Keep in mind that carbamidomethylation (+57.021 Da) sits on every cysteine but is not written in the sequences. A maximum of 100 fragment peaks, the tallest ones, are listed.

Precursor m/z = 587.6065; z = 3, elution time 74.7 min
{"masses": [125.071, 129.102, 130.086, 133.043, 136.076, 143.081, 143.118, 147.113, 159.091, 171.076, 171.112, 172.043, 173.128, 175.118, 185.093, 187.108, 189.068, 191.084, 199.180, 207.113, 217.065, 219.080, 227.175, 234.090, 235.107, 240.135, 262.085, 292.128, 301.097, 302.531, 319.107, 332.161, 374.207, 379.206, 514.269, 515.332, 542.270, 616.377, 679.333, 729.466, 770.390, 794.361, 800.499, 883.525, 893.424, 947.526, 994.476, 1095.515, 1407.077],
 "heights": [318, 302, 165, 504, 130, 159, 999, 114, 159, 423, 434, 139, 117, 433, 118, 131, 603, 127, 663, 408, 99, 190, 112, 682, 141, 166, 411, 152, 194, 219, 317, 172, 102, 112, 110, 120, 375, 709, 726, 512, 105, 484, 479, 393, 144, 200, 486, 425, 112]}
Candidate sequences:
1) CTGLSFTTVDHYFGR (99%)
Modifications: only the fixed ones
Formula: C78H113N21O24S
Monoisotopic mass: 1759.7988 Da
Precursor error: -0.6 ppm
Measured neutral mass: 1759.798 Da
Order taken from the database: C1-T2, L4-F6, F13-G14
Peak assignments: 133.043 (a1+), 136.076 (immonium Y), 175.118 (y1+), 234.090 (a2+), 262.085 (b2+), 301.097 (b3-H2O+), 319.107 (b3+), 379.206 (y3+), 542.270 (y4+), 679.333 (y5+), 794.361 (y6+), 893.424 (y7+), 994.476 (y8+), 1095.515 (y9+)
Likely also present: LLM[+15.9949]AITGLGIR [z=2] - 227.175 (b2+), 374.207 (b3+), 515.332 (y5+), 616.377 (y6+), 800.499 (y8+), 947.526 (y9+)

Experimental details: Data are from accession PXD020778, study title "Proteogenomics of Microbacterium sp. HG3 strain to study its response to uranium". The origin of the sample is Microbacterium sp. Digest: trypsin. Source instrument: Q Exactive HF.